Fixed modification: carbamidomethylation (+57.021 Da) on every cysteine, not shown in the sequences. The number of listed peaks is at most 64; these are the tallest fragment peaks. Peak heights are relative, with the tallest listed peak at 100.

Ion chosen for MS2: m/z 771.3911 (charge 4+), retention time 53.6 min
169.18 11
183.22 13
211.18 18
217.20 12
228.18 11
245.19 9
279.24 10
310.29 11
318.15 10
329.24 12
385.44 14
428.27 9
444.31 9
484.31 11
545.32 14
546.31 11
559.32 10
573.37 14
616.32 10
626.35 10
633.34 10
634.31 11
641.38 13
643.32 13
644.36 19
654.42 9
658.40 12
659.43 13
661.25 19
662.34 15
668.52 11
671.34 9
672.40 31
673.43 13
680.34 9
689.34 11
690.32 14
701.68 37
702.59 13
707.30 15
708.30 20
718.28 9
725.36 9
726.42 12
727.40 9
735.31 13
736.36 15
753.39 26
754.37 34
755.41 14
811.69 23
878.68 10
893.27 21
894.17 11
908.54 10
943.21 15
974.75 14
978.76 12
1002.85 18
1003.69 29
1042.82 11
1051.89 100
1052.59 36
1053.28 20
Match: IMEAAGVPIVPGYYGEDQNPDRLLHEAK, probability 90%
Chemical formula: C137H212N36O43S; Calculated monoisotopic mass: 3081.5230 Da; Error: +4.0 ppm; Explained intensity: 31%; Bond coverage: 8 of 27; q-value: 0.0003; Organism: Trypanosoma brucei; Order not fixed by the main ion series: I1-M2, E3-G6, P8-V10, P11-G12, G15-L24, H25-K28
Assigned peaks:
  484.31 y(4)
  811.69 y(14)^2
  893.27 y(15)^2
  974.75 y(16)^2
  701.68 y(18)^3
  245.19 b(2)
  573.37 b(6)
  672.40 b(7)
  654.42 b(7)-18
  217.20 a(2)
  1002.85 y(17)^2 or b(19)^2
  1051.89 y(18)^2 or b(20)^2
  673.43 b(7)+i

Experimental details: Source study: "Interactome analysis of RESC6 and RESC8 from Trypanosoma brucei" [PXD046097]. Derived from Trypanosoma brucei. Sample details: strain: procyclic form 29-13; material: mitochondrial extract; extract: streptavidin pulldown of biotinylated proteins; genotype: RESC8-TurboID, RESC14 RNAi. enzyme=trypsin. Peptides were fragmented with HCD and the spectra were recorded on Orbitrap Fusion Lumos. Fragment tolerance: 0.5 m/z.